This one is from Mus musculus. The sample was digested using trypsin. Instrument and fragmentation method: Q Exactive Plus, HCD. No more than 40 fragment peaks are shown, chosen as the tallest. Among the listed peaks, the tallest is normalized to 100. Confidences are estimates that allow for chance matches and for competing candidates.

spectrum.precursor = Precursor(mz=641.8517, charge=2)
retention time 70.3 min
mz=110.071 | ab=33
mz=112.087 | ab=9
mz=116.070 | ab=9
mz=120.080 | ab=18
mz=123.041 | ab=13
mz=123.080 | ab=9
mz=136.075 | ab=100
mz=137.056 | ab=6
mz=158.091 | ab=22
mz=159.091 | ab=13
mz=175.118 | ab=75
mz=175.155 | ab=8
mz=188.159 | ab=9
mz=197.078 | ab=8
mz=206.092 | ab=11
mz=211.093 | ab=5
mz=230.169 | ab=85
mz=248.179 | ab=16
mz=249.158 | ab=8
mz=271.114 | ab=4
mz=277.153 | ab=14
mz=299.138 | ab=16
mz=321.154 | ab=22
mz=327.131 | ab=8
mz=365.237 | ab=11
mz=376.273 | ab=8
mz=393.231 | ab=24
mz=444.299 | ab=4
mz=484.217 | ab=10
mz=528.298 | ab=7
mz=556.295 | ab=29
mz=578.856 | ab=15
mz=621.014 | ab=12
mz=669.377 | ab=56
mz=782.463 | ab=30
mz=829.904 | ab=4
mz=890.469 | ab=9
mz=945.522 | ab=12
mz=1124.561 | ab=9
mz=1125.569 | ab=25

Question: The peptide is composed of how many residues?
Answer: Length: 7 residues.

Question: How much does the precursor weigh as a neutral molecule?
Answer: Taking the proton mass 1.00728 off the m/z and then multiplying by 2 gives 1281.689 Da.

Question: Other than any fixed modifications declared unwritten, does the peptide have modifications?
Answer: Yes - a TMT 6/10/11-plex tag on the N-terminus.

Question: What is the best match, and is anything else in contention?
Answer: [+229.1629]-YYLLYYR
Confidence: confident, 99%

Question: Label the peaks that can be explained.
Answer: 175.118 = y1, 890.469 = y6, 393.231 = b1, 556.295 = b2, 669.377 = b3, 782.463 = b4, 945.522 = b5, 158.091 = y1-NH3, 321.154 = y2-NH3, 484.217 = y3-NH3, 365.237 = a1, 528.298 = a2, 249.158 = internal-YL-CO, 277.153 = internal-YL, 299.138 = internal-YY-CO, 327.131 = internal-YY, 112.087 = immonium R-NH3, 136.075 = immonium Y, 230.169 = cleaved tag

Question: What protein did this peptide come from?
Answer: Protein-L-isoaspartate O-methyltransferase domain-containing protein 2 (Pcmtd2, Q8BHD8), residues 351 to 357.

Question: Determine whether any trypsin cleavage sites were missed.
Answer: None present.

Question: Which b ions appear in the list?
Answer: b1, b2, b3, b4 and b5.